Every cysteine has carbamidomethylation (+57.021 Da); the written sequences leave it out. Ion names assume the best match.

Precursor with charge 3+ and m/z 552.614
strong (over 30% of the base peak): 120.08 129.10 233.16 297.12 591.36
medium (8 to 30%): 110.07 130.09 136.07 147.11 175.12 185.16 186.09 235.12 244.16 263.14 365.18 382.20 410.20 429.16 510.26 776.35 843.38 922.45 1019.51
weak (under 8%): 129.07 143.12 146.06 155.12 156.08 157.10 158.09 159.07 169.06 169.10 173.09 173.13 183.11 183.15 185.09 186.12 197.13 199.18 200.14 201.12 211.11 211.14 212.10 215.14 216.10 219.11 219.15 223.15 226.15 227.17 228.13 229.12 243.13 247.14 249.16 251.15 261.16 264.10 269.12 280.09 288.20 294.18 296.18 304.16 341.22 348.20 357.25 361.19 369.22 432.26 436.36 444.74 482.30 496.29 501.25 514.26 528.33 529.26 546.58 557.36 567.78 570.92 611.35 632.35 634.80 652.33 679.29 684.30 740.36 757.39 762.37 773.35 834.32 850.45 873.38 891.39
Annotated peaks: 110.07 Imm-H, 129.10 y1-H2O, 130.09 y1-NH3, 147.11 y1, 169.06 b2, 226.15 y2-H2O, 244.16 y2, 269.12 a3, 280.09 b3-NH3, 296.18 y5++, 297.12 b3, 341.22 internal IIN, 348.20 internal PHL, 357.25 y3, 382.20 a4, 410.20 b4, 429.16 internal PSED, 501.25 y9-H2O++, 510.26 y9++, 591.36 y5, 922.45 y8, 1019.51 y9
Candidate peptides:
#1 (pyro)-QGQIINPSEDPHLPK, probability 99%
Chemical formula: C73H114N20O24
Matched intensity: 46%
Bonds covered: 9 of 14
Protein: 2-oxoisovalerate dehydrogenase subunit alpha, mitochondrial (BCKDHA, P12694)
Species: Homo sapiens
Measured neutral mass: 1654.820 Da

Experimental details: Organism(s): Homo sapiens. The proteins had been digested by trypsin. For these spectra the fragmentation method was HCD.